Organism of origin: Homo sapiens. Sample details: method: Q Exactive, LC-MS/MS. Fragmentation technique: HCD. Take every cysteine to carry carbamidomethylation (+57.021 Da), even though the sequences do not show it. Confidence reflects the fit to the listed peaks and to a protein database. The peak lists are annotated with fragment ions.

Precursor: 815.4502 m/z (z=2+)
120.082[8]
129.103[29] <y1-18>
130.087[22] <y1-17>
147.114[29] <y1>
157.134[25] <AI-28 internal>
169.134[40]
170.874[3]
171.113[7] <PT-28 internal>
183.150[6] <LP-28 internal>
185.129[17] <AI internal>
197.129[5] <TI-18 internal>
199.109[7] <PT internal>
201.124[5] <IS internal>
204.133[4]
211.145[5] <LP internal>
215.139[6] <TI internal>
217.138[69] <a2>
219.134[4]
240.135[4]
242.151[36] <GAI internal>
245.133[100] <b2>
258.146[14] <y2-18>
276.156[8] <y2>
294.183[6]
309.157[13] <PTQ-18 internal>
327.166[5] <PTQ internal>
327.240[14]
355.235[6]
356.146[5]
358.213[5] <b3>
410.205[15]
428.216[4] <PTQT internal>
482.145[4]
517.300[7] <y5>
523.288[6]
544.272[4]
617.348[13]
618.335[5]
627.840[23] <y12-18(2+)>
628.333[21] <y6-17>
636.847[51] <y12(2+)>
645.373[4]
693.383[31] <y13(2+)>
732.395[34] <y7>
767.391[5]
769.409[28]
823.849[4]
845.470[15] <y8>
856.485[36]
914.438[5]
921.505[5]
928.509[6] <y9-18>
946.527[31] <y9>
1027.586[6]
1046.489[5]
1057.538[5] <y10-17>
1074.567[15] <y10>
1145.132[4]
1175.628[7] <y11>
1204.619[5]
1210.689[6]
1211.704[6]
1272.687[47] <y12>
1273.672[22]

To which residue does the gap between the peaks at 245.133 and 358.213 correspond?
Spacing 113.080 -> leucine or isoleucine (L/I), residue mass 113.084.

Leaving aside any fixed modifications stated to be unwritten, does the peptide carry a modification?
No reportable modification.

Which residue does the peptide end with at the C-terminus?
Lysine (K).

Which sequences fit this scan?
LMLPTQTISQGAIEK
Confidence: confident
Next best: none in contention

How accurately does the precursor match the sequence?
The computed m/z is 815.4476; the error is therefore +3.1 ppm.

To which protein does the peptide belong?
Carbamoyl-phosphate synthase [ammonia], mitochondrial (CPS1, P31327), residues 1208 to 1222.

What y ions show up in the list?
y1, y2, y5, y7, y8, y9, y10, y11, y12 and y13.